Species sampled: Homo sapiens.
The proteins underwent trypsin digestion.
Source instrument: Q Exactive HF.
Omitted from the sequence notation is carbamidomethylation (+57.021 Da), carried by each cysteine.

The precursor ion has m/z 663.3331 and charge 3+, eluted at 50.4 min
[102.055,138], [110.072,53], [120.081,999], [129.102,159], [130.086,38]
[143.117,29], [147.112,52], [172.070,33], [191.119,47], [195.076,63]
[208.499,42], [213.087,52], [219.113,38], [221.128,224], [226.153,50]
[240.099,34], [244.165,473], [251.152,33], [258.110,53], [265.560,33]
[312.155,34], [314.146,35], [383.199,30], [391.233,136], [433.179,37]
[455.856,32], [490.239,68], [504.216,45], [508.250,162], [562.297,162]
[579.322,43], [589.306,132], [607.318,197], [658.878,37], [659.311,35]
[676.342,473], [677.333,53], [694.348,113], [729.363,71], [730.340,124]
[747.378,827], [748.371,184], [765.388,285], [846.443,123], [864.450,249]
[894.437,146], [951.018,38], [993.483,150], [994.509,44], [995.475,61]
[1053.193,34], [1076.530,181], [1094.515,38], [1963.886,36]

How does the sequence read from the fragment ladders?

With m/z 663.3331 and charge 3+, the precursor has a neutral mass of 1986.977 Da.

The y series is read from the C-terminus and starts from water plus a proton (19.018):
y1 147.112: +128.094 = K
y2 244.165: +97.053 = P
y3 391.233: +147.068 = F
y5 562.297: +171.064 = a gap that fits G + N (order open)
y6 676.342: +114.045 = N
y7 747.378: +71.036 = A
y8 894.437: +147.059 = F
Spacing between the final y ion and MH+: 1093.55 = residues not identified by this step

b ions, from the N-terminus, starting at a proton (1.007):
b2 258.110: +257.103 = a gap that fits A + W, or C(+57.02) + P, or E + Q (order open)
b4 508.250: +250.140 = a gap that fits H + L/I (order open)
b5 607.318: +99.068 = V
b6 694.348: +87.030 = S
b7 765.388: +71.040 = A
b8 864.450: +99.062 = V
b9 993.483: +129.033 = E

Given the precursor mass, the b ion at 993.483 and the y ion at 894.437 break bonds that are 101.07 apart: T

Sequence with mass gaps: {257.103}{250.140}VSAVETFAN{171.064}FPK.

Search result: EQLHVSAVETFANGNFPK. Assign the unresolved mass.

EQ accounts for the 257.103 gap (calc. 257.101).
LH accounts for the 250.140 gap (calc. 250.143).
GN accounts for the 171.064 gap (calc. 171.064).
Whole peptide: calculated 1986.980 Da, measured 1986.977.

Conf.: 99%
Ion assignments: {"immonium F": 120.081, "y(7)": 747.378, "y(2)": 244.165, "y(6)": 676.342, "b(7)": 765.388, "b(8)": 864.450, "b(5)": 607.318, "b(7)-NH3": 748.371, "b(10)-H2O": 1076.530, "b(4)": 508.250, "y(5)": 562.297, "y(1)-H2O": 129.102, "b(9)": 993.483, "y(8)": 894.437, "a(1)": 102.055, "y(3)": 391.233, "b(5)-H2O": 589.306, "y(7)-NH3": 730.340, "b(8)-H2O": 846.443, "b(6)": 694.348, "b(4)-H2O": 490.239, "b(2)": 258.110, "immonium H": 110.072, "b(6)-NH3": 677.333, "y(1)": 147.112, "y(2)-H2O": 226.153, "int FA-CO": 191.119, "a(5)": 579.322, "y(1)-NH3": 130.086, "int FA": 219.113, "int NGNF": 433.179, "y(6)-NH3": 659.311, "b(2)-H2O": 240.099, "int LH": 251.152, "int NG": 172.070, "b(7)(2+)": 383.199}